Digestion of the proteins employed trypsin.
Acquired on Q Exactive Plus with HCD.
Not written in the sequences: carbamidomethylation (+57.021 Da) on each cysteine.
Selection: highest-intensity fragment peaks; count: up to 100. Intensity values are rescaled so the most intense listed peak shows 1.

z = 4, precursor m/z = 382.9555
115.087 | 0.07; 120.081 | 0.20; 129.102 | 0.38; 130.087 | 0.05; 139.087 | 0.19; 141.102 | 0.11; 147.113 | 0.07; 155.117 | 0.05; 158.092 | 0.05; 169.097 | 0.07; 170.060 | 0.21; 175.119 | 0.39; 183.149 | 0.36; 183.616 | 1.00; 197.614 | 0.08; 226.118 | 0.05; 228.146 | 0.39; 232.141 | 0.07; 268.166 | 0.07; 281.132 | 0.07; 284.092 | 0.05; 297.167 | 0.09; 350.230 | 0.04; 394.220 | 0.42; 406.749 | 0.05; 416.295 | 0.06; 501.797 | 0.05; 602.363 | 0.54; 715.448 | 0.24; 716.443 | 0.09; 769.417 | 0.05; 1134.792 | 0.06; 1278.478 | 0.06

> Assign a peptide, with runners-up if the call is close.
ARS[Phospho]PPQPLGELKR, 0.99

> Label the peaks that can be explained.
602.363 [y5], 394.220 [b4-H3PO4], 175.119 [y1], 228.146 [b2], 715.448 [y6], 297.167 [b3-H3PO4], 197.614 [b4-H3PO4^2], 268.166 [internal PLG], 416.295 [y3], 226.118 [internal PQ], 158.092 [y1-NH3], 406.749 [y7^2]

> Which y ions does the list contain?
y1, y3, y5, y6 and y7.